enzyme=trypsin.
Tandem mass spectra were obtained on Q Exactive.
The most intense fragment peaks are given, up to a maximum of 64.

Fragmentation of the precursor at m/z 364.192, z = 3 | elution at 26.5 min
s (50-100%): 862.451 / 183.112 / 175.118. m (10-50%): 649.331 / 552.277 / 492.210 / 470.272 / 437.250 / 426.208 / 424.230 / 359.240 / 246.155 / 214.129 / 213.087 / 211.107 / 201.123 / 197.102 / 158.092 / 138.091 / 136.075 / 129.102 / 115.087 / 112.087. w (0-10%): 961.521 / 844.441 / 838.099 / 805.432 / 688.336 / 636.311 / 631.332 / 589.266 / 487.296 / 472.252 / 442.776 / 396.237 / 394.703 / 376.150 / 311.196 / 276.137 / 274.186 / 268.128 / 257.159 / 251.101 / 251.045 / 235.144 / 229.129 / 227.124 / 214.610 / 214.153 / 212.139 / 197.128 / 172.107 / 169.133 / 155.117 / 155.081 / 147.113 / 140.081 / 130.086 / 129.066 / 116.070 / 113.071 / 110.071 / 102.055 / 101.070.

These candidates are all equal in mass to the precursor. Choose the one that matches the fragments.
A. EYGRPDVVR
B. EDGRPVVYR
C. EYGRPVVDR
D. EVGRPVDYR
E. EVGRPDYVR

Best fit: E
Matching the b and y ions to the spectrum gives 3 for A, 3 for B, 2 for C, 6 for D and 8 for E.

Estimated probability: 99%
Explained peaks: 175.118 [y1] | 274.186 [y2] | 437.250 [y3] | 552.277 [y4] | 649.331 [y5] | 805.432 [y6] | 862.451 [y7] | 961.521 [y8] | 158.092 [y1-17] | 257.159 [y2-17] | 394.703 [y6-17^2+] | 844.441 [y7-18] | 472.252 [y8-18^2+] | 211.107 [b2-18] | 268.128 [b3-18] | 424.230 [b4-18] | 636.311 [b6-18] | 102.055 [a1] | 201.123 [a2] | 213.087 [PD internal] | 214.129 [GR internal] | 376.150 [PDY internal] | 426.208 [GRPD internal] | 112.087 [immonium R-17] | 136.075 [immonium Y]